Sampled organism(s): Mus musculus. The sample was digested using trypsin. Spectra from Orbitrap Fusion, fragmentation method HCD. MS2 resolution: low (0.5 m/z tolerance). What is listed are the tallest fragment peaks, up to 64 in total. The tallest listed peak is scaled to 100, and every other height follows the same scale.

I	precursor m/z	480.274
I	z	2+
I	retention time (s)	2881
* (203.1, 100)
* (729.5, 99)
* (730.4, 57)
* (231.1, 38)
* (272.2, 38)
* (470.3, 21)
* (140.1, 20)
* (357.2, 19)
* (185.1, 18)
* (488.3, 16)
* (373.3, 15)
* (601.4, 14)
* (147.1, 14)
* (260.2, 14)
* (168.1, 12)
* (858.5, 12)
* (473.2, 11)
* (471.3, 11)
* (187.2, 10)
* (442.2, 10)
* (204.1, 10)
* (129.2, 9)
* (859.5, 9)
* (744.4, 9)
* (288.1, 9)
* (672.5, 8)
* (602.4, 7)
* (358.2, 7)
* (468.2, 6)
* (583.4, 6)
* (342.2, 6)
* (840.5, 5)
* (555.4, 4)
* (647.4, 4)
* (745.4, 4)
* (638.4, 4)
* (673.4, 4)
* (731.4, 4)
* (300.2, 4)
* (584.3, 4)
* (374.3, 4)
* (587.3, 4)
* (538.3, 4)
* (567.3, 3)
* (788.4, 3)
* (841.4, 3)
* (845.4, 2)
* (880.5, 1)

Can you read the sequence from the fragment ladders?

The uncharged mass of the precursor at m/z 480.274 (2+) is 958.533 Da.

y series (read from the C-terminus; start 19.018, water plus a proton):
y1 147.1: +128.1 = K/Q
y2 260.2: +113.1 = L/I
y3 373.3: +113.1 = L/I
y4 488.3: +115.0 = D
y5 601.4: +113.1 = L/I
y6 672.5: +71.1 = A
y7 729.5: +57.0 = G
y8 858.5: +129.0 = E
Remainder from the last y ion to MH+: 101.0 = T

b ladder as read from the N-terminus, with a proton (1.007) as the base:
b2 231.1: +230.1 = a mass that would fit D + D, or E + T, or M + V
b3 288.1: +57.0 = G
b 587.3: +299.2 = a mass that would fit L/I + W
MH+ - H2O - last b ion: 354.2 = an unresolved gap

The matching peptide is TEGALDLLK; 958.534 Da is its calculated mass. Note that the steps do not separate L from I or K from Q.

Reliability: almost certain
Interpreted peaks: {"147.1": "y1", "260.2": "y2", "373.3": "y3", "488.3": "y4", "601.4": "y5", "672.5": "y6", "729.5": "y7", "858.5": "y8", "231.1": "b2", "288.1": "b3", "587.3": "b6", "129.2": "y1-18", "470.3": "y4-18", "583.4": "y5-18", "840.5": "y8-18", "203.1": "a2", "374.3": "y3 M+1", "602.4": "y5 M+1", "673.4": "y6 M+1", "730.4": "y7 M+1"}